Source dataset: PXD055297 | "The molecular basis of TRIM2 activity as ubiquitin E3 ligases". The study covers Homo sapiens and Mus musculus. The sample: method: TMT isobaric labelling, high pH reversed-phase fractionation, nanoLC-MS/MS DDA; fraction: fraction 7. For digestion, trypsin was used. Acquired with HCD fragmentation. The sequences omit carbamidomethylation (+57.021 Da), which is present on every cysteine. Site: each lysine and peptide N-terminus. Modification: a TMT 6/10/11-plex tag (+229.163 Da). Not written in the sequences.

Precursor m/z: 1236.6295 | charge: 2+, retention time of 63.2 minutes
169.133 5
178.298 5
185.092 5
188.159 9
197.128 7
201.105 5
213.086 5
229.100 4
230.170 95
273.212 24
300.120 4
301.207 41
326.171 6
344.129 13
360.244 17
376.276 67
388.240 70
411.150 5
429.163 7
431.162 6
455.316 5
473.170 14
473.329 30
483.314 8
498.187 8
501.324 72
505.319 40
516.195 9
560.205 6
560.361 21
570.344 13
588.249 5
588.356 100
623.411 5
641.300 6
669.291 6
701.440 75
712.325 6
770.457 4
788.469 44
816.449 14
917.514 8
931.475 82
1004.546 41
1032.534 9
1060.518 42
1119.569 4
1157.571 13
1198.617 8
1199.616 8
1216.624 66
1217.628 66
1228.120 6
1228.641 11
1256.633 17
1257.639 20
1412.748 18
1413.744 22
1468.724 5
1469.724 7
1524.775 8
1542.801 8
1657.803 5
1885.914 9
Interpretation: ASLSPMDEPVPDSESPVEK - high
Mods: only the fixed ones; Formula: C101[13C]8H176N22[15N]2O38S; Monoisotopic mass: 2471.2507 Da; Bond coverage: 16 of 18; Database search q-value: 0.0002; Species: Mus musculus; Observed mass: 2471.244 Da; Stretches of unproven order: P5-M6, P16-V17
Explained peaks: y1 +K 376.28, y2 +E 505.32, y4 +PV 701.44, y5 +S 788.47, y6 +E 917.51, y7 +S 1004.55, y8 +D 1119.57, y9 +P 1216.62, y11 +PV 1412.75, b1 +A 301.21, b2 +S 388.24, b3 +L 501.32, b4 +S 588.36, b6 +PM 816.45, b7 +D 931.48, b8 +E 1060.52, b9 +P 1157.57, b10 +V 1256.63, b12 +PD 1468.72, y5-18 770.46, y9-18 1198.62, y12-17 1524.78, b3-18 483.31, b4-18 570.34, a1 273.21, a2 360.24, a3 473.33, a4 560.36, a10 1228.64, parent-17^2 1228.12, internal-PV-28 169.13, internal-SP 185.09, internal-PV 197.13, internal-PM-28 201.11, internal-PD 213.09, internal-PM 229.10, internal-PDS 300.12, internal-EPV 326.17, internal-PMD 344.13, internal-PDSE 429.16, internal-SPMD 431.16, internal-PMDE 473.17, internal-PDSES 516.20, internal-PMDEPV 669.29, whole tag 230.17, y9-18+i 1199.62, y9+i 1217.63, b10+i 1257.64, y11+i 1413.74, b12+i 1469.72